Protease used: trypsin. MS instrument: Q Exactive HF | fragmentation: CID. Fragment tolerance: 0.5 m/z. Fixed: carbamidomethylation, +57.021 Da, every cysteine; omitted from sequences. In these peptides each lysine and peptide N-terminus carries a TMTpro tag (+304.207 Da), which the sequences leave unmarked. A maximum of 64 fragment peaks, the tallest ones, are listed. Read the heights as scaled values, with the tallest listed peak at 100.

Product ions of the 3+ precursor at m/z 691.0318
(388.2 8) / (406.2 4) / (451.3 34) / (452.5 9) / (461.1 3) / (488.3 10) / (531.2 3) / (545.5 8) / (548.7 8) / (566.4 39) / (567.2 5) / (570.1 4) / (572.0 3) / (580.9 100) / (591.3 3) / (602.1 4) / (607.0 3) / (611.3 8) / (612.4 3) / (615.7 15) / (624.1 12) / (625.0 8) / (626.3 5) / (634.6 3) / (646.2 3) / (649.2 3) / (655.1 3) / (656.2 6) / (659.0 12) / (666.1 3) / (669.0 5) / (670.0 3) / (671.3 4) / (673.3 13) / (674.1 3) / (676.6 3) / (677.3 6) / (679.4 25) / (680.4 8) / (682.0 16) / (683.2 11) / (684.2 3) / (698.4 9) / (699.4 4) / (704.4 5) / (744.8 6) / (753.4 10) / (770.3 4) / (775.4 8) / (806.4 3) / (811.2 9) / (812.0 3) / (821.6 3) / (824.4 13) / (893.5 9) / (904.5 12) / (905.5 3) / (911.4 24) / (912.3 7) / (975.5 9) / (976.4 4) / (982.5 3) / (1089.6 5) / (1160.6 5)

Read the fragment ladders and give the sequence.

For the precursor at m/z 691.0318 in charge state 3+, the neutral mass is 2070.074 Da.

y series read C-terminus first; origin at water plus a proton (19.018):
y1 451.3: +432.3 = K(+304.21)
y2 566.4: +115.1 = D
y4 824.4: +258.0 = a mass that would fit E + E
y5 911.4: +87.0 = S
y6 982.5: +71.1 = A
The gap from the last y ion to the whole peptide (MH+) is 1088.6, which corresponds to a gap of unknown composition

b ions in order from the N-terminus, measured from a proton (1.007):
b1 406.2: +405.2 = T with the terminal +304.21
b3 591.3: +185.1 = perhaps A + N, or G + Q (order unknown)
b4 704.4: +113.1 = L/I
b5 775.4: +71.0 = A
b6 904.5: +129.1 = E
b7 975.5: +71.0 = A
b8 1089.6: +114.1 = N
b9 1160.6: +71.0 = A

Reading, N- to C-terminus: T[185.1 Da]LAEANAS[258.0 Da]DK (unresolved stretches are given as masses). Each L may be isoleucine.

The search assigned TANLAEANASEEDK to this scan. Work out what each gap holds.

The gap of 185.1 is AN, calculated 185.080.
The gap of 258.0 is EE, calculated 258.085.
Its calculated mass is 2070.073 Da, and the precursor gives 2070.074.

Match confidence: 99%
Peak annotations: 406.2 (b1+), 451.3 (y1+), 452.5 (y1+ iso1), 488.3 (b7++), 566.4 (y2+), 567.2 (y2+ iso1), 580.9 (b9++), 591.3 (b3+), 624.1 (b10++), 677.3 (y3-H2O+), 704.4 (b4+), 753.4 (b12++), 775.4 (b5+), 806.4 (y4-H2O+), 811.2 (b13++), 824.4 (y4+), 893.5 (y5-H2O+), 904.5 (b6+), 905.5 (b6+ iso1), 911.4 (y5+), 912.3 (y5+ iso1), 975.5 (b7+), 976.4 (b7+ iso1), 982.5 (y6+), 1089.6 (b8+), 1160.6 (b9+)